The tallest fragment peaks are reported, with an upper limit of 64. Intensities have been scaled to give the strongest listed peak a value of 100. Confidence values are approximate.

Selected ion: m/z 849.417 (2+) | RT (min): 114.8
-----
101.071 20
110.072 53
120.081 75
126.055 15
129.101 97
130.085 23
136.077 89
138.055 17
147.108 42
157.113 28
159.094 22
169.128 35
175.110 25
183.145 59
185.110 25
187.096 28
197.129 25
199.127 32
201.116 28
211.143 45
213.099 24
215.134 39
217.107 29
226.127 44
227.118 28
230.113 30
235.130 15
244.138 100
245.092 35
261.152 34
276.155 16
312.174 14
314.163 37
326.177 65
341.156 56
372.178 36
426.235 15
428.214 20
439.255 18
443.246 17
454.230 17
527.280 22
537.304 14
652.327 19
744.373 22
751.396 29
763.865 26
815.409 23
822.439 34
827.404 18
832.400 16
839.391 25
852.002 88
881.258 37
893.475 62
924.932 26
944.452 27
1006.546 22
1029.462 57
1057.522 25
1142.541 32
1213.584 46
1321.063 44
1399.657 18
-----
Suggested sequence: IEEIALSDDYFVQR (confidence 90%)
Mods: none
Monoisotopic mass: 1696.8308 Da
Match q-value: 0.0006
Stretches of unproven order: I1-E3, S7-D8, D9-R14
Peaks accounted for: immonium Y (136.077) | immonium F (120.081) | y8 (1029.462) | y10 (1213.584) | b3 (372.178) | y9 (1142.541) | immonium Q (101.071) | y6 (827.404)

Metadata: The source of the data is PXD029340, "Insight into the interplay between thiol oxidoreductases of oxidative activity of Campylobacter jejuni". In terms of species, the sample is from Campylobacter jejuni subsp. jejuni 81116. Experimental condition: strain: 81116; genome: CP000814; material: cells; extract: periplasmic proteins (osmotic shock, TCA precipitation); medium: BHI with 5% fetal bovine serum; time: 16-18 h; setting: microaerobic, 37 °C. Proteins were proteolysed with trypsin. Acquired on Q Exactive.